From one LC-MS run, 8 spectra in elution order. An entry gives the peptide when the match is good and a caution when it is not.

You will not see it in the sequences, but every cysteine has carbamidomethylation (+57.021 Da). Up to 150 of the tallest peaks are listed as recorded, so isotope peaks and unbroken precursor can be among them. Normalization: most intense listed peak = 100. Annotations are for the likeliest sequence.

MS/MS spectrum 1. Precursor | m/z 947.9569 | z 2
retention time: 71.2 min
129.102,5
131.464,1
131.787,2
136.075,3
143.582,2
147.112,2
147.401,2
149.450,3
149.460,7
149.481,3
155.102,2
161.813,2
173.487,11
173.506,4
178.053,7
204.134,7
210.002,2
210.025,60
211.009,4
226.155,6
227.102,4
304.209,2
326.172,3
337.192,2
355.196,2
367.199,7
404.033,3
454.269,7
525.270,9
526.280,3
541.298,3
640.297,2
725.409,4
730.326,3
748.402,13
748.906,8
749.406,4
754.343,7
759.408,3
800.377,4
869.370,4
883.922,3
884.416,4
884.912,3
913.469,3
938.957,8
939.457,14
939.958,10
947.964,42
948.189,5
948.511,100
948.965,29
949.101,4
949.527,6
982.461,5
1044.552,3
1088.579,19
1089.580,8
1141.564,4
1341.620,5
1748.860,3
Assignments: 147.11 = y1, 204.13 = y2, 367.20 = y3, 525.27 = y5, 640.30 = y6, 754.34 = y7, 869.37 = y8, 982.46 = y9, 883.92 = y17++, 226.16 = b2, 355.20 = b3, 454.27 = b4, 541.30 = b5, 800.38 = b8, 913.47 = b9, 1141.56 = b11, 129.10 = y1-H2O, 337.19 = b3-H2O, 938.96 = p-H2O++, 939.46 = p-NH3++, 947.96 = p++, 326.17 = internal PEV, 136.08 = Y immonium, 939.96 = p-NH3++ iso1
Candidate: KPEVSGSDILDNN[+0.9840]GTYGK (0.99)
Error: +1.9 ppm
Bonds covered: 14 of 17
Taxon: Mus musculus

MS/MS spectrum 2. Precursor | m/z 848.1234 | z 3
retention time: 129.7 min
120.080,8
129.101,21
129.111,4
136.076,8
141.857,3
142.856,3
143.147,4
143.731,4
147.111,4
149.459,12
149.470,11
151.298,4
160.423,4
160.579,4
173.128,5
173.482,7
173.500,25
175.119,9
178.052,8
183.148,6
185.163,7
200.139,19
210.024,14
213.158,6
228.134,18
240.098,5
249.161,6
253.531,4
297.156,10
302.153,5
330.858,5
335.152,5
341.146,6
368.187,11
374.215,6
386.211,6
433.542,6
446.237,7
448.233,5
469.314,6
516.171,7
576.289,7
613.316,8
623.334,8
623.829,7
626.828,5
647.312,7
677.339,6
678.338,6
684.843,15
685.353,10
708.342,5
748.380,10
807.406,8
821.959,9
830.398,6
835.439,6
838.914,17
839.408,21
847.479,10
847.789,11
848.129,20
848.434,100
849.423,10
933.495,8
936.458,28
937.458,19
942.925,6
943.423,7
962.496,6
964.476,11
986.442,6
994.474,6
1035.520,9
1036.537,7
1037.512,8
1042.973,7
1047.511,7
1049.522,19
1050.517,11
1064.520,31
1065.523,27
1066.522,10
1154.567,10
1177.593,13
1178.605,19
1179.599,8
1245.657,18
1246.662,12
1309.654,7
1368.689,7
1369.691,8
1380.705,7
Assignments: 175.12 = y1, 374.22 = y3, 647.31 = y6, 964.48 = y9, 1035.52 = y10, 1245.66 = y12, 623.33 = y12++, 200.14 = b2, 708.34 = b6, 1037.51 = b9-H2O, 847.79 = p+++, 120.08 = F immonium, 848.13 = p+++ iso1, 1246.66 = y12 iso1
Candidate: AKHDQQFLSLKPIAGFITGDQAR at M+1 (0.90)
Bonds covered: 8 of 22
Taxon: Mus musculus

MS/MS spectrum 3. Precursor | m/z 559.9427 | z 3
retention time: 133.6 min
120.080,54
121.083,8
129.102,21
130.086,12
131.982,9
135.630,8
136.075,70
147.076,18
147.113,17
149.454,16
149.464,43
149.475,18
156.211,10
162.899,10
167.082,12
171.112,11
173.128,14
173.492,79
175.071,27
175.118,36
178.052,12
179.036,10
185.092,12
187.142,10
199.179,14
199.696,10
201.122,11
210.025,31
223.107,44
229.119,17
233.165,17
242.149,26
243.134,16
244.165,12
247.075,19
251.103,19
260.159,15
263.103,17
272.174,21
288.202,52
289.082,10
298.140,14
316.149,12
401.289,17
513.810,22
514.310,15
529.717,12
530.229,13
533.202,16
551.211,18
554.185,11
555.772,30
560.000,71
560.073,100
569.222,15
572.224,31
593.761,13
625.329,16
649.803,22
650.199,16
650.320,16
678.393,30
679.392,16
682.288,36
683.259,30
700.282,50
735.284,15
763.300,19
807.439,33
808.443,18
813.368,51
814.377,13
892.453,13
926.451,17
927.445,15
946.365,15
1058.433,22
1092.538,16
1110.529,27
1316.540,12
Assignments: 175.12 = y1, 288.20 = y2, 401.29 = y3, 678.39 = y5, 807.44 = y6, 251.10 = b2, 683.26 = b6-H2O, 223.11 = a2, 120.08 = F immonium, 136.08 = Y immonium, 121.08 = F immonium iso1, 679.39 = y5 iso1, 808.44 = y6 iso1
Candidate: SYFSTN[+0.9840]GIEYNIIR (0.90)
Error: +1.0 ppm
Bonds covered: 6 of 13
Taxon: Mus musculus

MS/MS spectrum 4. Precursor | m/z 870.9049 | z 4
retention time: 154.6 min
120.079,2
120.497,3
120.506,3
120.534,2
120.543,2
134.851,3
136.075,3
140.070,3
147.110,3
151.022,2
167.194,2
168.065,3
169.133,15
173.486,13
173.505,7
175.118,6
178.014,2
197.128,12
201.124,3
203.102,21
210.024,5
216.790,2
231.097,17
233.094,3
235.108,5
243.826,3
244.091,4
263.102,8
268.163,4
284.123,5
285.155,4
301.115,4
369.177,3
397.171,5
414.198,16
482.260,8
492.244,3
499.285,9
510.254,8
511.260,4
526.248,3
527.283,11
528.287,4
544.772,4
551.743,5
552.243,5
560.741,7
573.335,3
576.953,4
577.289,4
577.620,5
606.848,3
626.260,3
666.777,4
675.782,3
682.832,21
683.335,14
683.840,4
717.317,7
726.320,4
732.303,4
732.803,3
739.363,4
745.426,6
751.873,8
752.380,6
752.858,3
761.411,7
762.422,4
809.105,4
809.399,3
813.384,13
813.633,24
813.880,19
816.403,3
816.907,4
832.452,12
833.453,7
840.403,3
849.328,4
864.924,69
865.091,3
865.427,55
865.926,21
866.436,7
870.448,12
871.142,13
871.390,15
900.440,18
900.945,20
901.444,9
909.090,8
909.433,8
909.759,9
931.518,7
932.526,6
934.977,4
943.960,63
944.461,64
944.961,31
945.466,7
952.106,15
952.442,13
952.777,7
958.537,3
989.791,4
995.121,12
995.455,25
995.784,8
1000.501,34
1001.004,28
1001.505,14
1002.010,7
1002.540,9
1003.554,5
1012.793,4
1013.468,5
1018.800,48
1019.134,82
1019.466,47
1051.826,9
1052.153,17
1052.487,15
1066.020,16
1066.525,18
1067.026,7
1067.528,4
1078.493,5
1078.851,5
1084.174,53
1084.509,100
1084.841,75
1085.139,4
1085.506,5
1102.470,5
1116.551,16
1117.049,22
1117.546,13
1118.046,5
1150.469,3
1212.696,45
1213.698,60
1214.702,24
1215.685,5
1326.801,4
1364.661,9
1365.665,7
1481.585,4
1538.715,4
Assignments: none made
Candidate: no reliable match

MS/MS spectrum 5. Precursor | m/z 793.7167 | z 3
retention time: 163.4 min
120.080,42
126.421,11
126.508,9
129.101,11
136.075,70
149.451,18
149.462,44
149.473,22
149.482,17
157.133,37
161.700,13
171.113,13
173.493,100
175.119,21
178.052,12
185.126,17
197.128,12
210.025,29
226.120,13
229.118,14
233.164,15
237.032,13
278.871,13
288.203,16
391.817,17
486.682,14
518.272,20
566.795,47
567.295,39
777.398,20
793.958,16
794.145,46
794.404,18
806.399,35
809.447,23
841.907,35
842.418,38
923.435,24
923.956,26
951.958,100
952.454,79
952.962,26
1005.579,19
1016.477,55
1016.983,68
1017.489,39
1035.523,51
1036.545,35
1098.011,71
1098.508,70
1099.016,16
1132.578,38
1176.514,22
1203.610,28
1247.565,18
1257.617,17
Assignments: 175.12 = y1, 288.20 = y2, 809.45 = y6, 1035.52 = y8, 518.27 = y8++, 1132.58 = y9, 566.80 = y9++, 1203.61 = y10, 806.40 = y14++, 841.91 = y15++, 923.44 = y16++, 951.96 = y17++, 1016.48 = y18++, 1098.01 = y19++, 185.13 = b2, 1176.51 = b11, 1247.57 = b12, 157.13 = a2, 171.11 = internal AV, 120.08 = F immonium, 136.08 = Y immonium, 567.30 = y9++ iso1, 952.45 = y17++ iso1, 952.96 = y17++ iso2, 1016.98 = y18++ iso1, 1017.49 = y18++ iso2, 1098.51 = y19++ iso1, 1099.02 = y19++ iso2
Candidate: ALYEGYAAVTDAPPECFLTLR and a sodium ion in place of a proton (+21.982 Da), position not fixed by the fragments (0.90)
Taxon: Mus musculus

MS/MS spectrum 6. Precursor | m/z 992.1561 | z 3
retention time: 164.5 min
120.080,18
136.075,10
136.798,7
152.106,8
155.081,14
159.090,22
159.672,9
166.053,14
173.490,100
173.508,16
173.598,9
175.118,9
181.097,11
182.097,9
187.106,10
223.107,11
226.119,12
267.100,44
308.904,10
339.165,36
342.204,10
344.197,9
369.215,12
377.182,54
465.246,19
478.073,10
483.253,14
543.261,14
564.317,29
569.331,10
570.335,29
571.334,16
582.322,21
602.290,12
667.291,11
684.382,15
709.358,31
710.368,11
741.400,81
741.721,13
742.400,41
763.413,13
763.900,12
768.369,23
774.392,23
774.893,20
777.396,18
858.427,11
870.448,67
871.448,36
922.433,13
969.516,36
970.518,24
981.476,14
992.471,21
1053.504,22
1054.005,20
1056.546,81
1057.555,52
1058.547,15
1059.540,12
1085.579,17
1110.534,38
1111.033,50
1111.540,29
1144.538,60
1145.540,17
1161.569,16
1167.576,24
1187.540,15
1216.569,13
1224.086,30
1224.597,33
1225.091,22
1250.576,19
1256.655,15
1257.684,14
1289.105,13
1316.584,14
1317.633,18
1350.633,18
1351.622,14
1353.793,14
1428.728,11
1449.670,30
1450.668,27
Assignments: 175.12 = y1, 570.34 = y5, 684.38 = y6, 741.40 = y7, 870.45 = y8, 969.52 = y9, 1056.55 = y10, 1256.66 = y12, 1428.73 = y14, 763.41 = y15++, 1053.50 = y20++, 1110.53 = y21++, 1224.09 = y23++, 342.20 = b3, 1449.67 = b12, 369.22 = internal VPTA, 159.09 = W immonium, 571.33 = y5 iso1, 742.40 = y7 iso1, 871.45 = y8 iso1, 970.52 = y9 iso1, 1054.01 = y20++ iso1, 1057.56 = y10 iso1, 1111.03 = y21++ iso1, 1111.54 = y21++ iso2, 1224.60 = y23++ iso1, 1225.09 = y23++ iso2, 1450.67 = b12 iso1
Candidate: LDLWNLNNDTEVPTASISVEGNPALNR with a sodium ion in place of a proton (+21.982 Da) (unlocalised) (0.90)
Taxon: Mus musculus

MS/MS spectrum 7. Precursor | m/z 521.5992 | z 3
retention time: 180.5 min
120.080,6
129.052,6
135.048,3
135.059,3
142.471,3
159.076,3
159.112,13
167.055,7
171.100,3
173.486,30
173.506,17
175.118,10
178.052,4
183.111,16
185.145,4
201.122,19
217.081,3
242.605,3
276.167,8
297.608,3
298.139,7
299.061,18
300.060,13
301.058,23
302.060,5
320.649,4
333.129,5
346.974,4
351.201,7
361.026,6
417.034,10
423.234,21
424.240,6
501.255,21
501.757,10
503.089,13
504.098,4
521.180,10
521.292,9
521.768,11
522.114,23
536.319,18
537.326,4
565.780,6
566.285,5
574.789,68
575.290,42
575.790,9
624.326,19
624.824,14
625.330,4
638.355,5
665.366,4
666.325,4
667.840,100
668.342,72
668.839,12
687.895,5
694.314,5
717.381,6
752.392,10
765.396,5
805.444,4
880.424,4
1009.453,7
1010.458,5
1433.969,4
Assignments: none made
Candidate: not identified

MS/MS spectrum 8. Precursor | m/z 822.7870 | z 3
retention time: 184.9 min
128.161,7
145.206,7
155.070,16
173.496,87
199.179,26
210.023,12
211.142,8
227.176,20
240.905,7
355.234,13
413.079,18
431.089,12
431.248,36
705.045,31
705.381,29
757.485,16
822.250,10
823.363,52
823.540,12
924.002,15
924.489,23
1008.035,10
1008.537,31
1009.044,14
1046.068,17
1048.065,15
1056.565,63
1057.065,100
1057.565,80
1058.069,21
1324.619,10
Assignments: 757.49 = y7, 924.00 = y16++, 1008.04 = y18++, 1056.57 = y19++, 227.18 = b2, 355.23 = b3, 1048.07 = y19-NH3++, 199.18 = a2, 1057.07 = y19++ iso1, 1057.57 = y19++ iso2, 1058.07 = y19++ iso3
Candidate: LLQPPAPIMPLDTNWPLLTVSK, carrying a sodium ion in place of a proton (+21.982 Da) at an undetermined site (0.40); else something else (0.60)

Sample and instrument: The material is from Mus musculus. Protease: trypsin. Instrument and fragmentation method: Orbitrap Fusion Lumos, HCD.